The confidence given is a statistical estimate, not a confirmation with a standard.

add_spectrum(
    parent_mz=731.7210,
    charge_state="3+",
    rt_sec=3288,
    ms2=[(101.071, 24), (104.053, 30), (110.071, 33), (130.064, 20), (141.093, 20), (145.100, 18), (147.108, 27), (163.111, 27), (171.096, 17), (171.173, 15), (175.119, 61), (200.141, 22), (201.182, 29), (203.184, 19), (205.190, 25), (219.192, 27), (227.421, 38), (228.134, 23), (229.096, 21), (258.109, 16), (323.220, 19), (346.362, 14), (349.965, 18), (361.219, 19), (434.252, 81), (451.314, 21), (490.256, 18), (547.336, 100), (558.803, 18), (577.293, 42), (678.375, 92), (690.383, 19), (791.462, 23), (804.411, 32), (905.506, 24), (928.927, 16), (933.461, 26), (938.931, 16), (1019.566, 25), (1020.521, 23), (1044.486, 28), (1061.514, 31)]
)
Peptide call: [iTRAQ8plex]-ELMLNNLQENLSEVSR
Confidence in the match: 0.99
Also possible: nothing close
PTMs: an iTRAQ 8-plex tag on the N-terminus; Calculated monoisotopic mass: 2192.1414 Da; Precursor mass error: -0.1 ppm; Intensity explained: 60%; Cleavages seen: 14 of 15; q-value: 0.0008; Measured neutral mass: 2192.141 Da
Interpreted peaks: 175.12 (y1); 361.22 (y3); 490.26 (y4); 577.29 (y5); 690.38 (y6); 804.41 (y7); 933.46 (y8); 1061.51 (y9); 434.25 (b1); 547.34 (b2); 678.38 (b3); 791.46 (b4); 905.51 (b5); 1019.57 (b6); 1044.49 (y9-NH3); 200.14 (internal LN-CO); 228.13 (internal LN); 258.11 (internal QE); 101.07 (Imm-Q); 104.05 (Imm-M)

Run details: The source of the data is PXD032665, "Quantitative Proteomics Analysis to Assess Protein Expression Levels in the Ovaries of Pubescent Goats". The biological material was derived from Capra hircus. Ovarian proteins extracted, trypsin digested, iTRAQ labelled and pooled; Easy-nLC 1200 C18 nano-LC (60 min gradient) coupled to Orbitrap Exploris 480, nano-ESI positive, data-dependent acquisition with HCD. The sample: strain: Anhui white goat; material: ovary; itraq mix: prepubertal and pubertal ovaries. The digestion used trypsin.